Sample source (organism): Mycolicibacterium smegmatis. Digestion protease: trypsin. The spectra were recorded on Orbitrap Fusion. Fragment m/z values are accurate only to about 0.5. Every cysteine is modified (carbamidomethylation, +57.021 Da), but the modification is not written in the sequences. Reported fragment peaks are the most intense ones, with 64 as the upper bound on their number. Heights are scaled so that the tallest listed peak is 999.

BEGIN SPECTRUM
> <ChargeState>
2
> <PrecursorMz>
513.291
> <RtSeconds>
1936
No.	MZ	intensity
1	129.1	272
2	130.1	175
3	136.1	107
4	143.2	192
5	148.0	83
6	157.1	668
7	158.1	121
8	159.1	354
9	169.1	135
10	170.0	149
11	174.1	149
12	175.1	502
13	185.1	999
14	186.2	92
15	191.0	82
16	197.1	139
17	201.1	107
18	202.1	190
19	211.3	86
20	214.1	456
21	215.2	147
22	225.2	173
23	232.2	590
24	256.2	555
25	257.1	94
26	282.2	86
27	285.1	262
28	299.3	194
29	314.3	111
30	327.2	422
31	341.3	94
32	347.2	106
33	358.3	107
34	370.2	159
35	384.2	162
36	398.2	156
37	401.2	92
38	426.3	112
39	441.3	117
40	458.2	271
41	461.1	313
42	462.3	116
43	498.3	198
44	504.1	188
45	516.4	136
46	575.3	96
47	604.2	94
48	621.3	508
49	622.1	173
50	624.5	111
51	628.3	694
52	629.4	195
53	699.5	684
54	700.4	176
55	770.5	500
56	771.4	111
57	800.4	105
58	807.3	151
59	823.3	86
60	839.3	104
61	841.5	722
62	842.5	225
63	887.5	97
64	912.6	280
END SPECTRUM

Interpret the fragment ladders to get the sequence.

With m/z 513.291 and charge 2+, the precursor has a neutral mass of 1024.567 Da.

With water plus a proton (19.018) as the starting point, the y ladder from the C-terminus reads:
y1 175.1: +156.1 = R
y3 401.2: +226.1 = perhaps E + P, or L/I + L/I (order unknown)
y4 458.2: +57.0 = G
y6 628.3: +170.1 = perhaps A + V, or G + L/I (order unknown)
y7 699.5: +71.2 = A
y8 770.5: +71.0 = A
y9 841.5: +71.0 = A
y10 912.6: +71.1 = A
Remaining mass between the last y ion and MH+: 113.0 = L/I

b series from the N-terminal end, starting value H+ (1.007):
b2 185.1: +184.1 = perhaps A + L/I, or P + S (order unknown)
b3 256.2: +71.1 = A
b4 327.2: +71.0 = A
b5 398.2: +71.0 = A

These singly charged ions give only part of the sequence: LAAAA[gap 170.1]G[gap 226.1]R. I and L are not distinguished.

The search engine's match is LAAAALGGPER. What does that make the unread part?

170.1 Da is LG, whose residues add up to 170.106.
226.1 Da is PE, whose residues add up to 226.095.
Whole peptide: calculated 1024.567 Da, measured 1024.567.

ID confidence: 99%
Peak assignments:
157.1 → a2 or y1-18
175.1 → y1
185.1 → b2
256.2 → b3
299.3 → a4
327.2 → b4
384.2 → y3-17
398.2 → b5
401.2 → y3
458.2 → y4
628.3 → y6
629.4 → y6+i
699.5 → y7
700.4 → y7+i
770.5 → y8
771.4 → y8+i
841.5 → y9
842.5 → y9+i
912.6 → y10